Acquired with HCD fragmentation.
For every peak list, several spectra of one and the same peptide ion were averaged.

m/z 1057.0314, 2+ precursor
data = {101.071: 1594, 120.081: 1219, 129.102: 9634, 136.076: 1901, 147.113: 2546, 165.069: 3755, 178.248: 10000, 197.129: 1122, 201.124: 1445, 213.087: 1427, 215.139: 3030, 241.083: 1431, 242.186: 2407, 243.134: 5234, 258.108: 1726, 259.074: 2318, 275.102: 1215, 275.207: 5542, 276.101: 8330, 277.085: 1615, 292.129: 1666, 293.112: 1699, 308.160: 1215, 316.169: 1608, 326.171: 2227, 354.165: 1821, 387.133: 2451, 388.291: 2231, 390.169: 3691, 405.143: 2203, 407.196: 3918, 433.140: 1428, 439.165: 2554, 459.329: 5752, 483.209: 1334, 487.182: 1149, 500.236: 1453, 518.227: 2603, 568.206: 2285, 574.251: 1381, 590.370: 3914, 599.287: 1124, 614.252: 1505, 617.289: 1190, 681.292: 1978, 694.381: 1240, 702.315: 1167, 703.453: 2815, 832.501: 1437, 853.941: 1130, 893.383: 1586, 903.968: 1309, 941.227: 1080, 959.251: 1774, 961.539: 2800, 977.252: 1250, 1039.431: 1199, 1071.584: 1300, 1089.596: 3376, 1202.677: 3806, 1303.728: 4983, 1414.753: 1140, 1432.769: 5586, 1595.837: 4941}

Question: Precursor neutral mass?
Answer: Multiplying (m/z − 1.00728) by 2 gives a neutral mass of 2112.048 Da.

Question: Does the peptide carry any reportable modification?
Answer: Yes, it is modified: oxidation on M3.

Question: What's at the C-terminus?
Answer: That is lysine (K).

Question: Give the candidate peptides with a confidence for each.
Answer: LEM(+15.99)QYETLQEELMALKK (confidence 99%)

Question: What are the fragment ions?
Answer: immonium Q 101.071, y1-H2O 129.102, immonium Y 136.076, y1 147.113, a2 215.139, internal LK 242.186, b2 243.134, internal QE 258.108, internal EM(+15.99)-H2O 259.074, internal YE-H2O 275.102, y2 275.207, internal M(+15.99)Q 276.101, internal EM(+15.99) 277.085, internal QY 292.129, internal YE 293.112, internal LMA 316.169, b3-CH4SO 326.171, internal EM(+15.99)Q-H2O 387.133, y3 388.291, b3 390.169, internal EM(+15.99)Q 405.143, internal M(+15.99)QY 439.165, y4 459.329, internal LQEE 500.236, b4 518.227, internal EM(+15.99)QY 568.206, y5 590.370, b5-CH4SO 617.289, b5 681.292, y6 703.453, y7 832.501, y14-NH3²⁺ 853.941, y8 961.539, y9-H2O 1071.584, y9 1089.596, y10 1202.677, y11 1303.728, y12-H2O 1414.753, y12 1432.769, y13 1595.837